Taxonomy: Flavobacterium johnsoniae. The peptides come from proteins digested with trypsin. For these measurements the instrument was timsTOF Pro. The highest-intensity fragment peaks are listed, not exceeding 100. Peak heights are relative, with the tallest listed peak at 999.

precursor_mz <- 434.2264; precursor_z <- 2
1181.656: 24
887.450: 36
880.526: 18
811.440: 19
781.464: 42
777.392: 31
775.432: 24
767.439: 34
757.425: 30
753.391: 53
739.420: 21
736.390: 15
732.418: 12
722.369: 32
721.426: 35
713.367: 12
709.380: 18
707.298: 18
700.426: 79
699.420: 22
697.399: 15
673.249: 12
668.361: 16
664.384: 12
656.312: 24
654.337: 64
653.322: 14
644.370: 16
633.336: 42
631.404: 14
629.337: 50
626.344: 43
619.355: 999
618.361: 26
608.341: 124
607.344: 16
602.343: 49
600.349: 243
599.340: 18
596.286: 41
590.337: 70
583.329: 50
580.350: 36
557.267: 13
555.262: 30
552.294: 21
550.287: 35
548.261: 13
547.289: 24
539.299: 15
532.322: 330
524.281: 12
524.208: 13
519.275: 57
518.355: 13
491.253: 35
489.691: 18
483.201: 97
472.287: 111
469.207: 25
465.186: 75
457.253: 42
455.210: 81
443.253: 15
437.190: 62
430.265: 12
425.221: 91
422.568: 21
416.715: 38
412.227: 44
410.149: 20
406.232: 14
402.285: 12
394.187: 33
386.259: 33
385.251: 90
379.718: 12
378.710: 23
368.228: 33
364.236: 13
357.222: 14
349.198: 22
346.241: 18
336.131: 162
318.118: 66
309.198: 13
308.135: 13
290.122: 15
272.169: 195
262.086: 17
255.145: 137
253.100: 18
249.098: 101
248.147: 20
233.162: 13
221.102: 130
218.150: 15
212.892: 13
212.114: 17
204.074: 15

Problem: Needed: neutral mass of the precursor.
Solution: M = (m/z − 1.00728) × 2 = 866.438 Da.

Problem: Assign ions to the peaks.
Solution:
a2+	221.10
b2+	249.10
y2-NH3+	255.15
y2+	272.17
a3+	308.14
b3-H2O+	318.12
b3+	336.13
y3-NH3+	368.23
y6++	378.71
y3+	385.25
p-H2O++	425.22
b4-H2O+	465.19
b4+	483.20
y4+	532.32
b5+	596.29
y5+	619.36

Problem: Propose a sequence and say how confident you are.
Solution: [-17.0265]-QHSFLPR (almost certain)